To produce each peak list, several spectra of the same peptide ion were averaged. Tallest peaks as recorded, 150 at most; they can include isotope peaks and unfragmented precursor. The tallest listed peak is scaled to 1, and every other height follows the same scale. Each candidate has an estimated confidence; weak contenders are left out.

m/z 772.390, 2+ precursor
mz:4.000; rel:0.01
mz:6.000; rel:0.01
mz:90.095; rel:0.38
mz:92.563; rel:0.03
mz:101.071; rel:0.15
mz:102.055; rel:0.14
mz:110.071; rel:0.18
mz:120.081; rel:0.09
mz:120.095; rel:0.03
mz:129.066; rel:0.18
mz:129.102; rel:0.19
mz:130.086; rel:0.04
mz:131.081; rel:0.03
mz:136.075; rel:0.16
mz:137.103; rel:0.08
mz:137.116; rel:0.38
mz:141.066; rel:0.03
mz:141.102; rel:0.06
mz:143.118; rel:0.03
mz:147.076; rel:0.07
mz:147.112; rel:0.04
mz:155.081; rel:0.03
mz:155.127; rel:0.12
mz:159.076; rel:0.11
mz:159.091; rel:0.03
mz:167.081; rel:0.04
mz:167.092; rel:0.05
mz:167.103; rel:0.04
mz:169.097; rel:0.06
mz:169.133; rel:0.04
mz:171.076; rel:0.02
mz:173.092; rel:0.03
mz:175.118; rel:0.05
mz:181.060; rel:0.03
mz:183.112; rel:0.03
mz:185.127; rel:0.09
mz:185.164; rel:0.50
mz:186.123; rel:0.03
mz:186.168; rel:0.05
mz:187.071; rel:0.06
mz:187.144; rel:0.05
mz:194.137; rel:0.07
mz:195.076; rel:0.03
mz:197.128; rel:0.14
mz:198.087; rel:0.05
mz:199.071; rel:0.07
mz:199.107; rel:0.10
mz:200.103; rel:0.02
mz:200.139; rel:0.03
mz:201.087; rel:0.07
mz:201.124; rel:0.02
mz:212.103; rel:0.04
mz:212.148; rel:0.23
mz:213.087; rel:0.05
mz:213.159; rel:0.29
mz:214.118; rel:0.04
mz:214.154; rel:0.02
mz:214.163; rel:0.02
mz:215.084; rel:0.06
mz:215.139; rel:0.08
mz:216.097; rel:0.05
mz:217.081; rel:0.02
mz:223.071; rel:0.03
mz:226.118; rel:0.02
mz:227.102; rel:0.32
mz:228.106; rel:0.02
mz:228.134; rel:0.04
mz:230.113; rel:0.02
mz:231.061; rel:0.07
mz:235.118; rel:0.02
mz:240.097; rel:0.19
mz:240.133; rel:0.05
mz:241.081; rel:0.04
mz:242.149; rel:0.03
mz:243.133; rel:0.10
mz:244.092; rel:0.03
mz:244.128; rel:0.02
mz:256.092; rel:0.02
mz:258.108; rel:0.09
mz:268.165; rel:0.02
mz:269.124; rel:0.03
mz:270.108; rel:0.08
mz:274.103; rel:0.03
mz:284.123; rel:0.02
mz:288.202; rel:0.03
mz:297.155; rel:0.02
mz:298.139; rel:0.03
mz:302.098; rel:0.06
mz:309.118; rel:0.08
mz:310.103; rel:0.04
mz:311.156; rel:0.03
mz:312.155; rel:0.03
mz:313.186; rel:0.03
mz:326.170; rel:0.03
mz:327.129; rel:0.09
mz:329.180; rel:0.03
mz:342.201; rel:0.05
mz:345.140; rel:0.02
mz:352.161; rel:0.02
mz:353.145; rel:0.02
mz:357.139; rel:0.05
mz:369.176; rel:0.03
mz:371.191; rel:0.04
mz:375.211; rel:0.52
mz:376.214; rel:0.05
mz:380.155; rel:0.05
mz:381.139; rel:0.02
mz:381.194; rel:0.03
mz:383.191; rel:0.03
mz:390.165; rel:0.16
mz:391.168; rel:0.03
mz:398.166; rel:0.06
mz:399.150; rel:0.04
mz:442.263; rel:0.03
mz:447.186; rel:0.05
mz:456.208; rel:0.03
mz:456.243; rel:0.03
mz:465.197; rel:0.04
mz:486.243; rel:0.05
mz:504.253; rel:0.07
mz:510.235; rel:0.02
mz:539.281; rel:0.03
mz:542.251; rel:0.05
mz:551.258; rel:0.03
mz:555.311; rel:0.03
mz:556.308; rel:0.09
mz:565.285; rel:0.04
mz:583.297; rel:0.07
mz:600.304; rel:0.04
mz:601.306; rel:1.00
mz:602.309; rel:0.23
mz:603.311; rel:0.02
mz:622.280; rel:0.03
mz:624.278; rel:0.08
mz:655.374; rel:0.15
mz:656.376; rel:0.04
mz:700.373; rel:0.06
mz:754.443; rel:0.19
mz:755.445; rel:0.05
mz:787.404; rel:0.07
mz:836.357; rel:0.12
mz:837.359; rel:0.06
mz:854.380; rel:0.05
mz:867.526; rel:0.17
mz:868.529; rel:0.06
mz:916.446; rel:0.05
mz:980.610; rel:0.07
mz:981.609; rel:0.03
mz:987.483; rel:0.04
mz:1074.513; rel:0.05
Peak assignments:
* 101.07 = immonium Q
* 102.06 = immonium E
* 136.08 = immonium Y
* 137.12 = y1-H2O
* 155.13 = y1
* 185.16 = a2
* 186.17 = a2 isotope
* 194.14 = y2-H2O
* 212.15 = y2
* 213.16 = b2
* 214.16 = b2 isotope
* 326.17 = internal VPE
* 327.13 = internal EQS-H2O
* 342.20 = b3
* 345.14 = internal EQS
* 371.19 = internal LEQ
* 375.21 = y3
* 376.21 = y3 isotope
* 390.17 = internal PEY
* 391.17 = internal PEY isotope
* 447.19 = internal PEYG
* 486.24 = y4-H2O
* 504.25 = y4
* 539.28 = b5-H2O
* 583.30 = y5-H2O
* 601.31 = y5
* 602.31 = y5 isotope
* 603.31 = y5 2nd isotope
* 700.37 = y6
* 787.40 = y7
* 916.45 = y8
* 987.48 = y9
* 1074.51 = y10
Likeliest peptide: VLEQSAESVPEYGK[Label:13C(6)15N(2)] (confidence 99%)
Formula: C61[13C]6H106N14[15N]2O25; Intensity explained: 42%; Protein: PhoH-like protein (ybeZ, P0A9K3); Residues: 94-107; Taxon: Escherichia coli; Order not fixed by the main ion series: V1-L2

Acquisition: The sample under study is from Escherichia coli. Fragmented using HCD.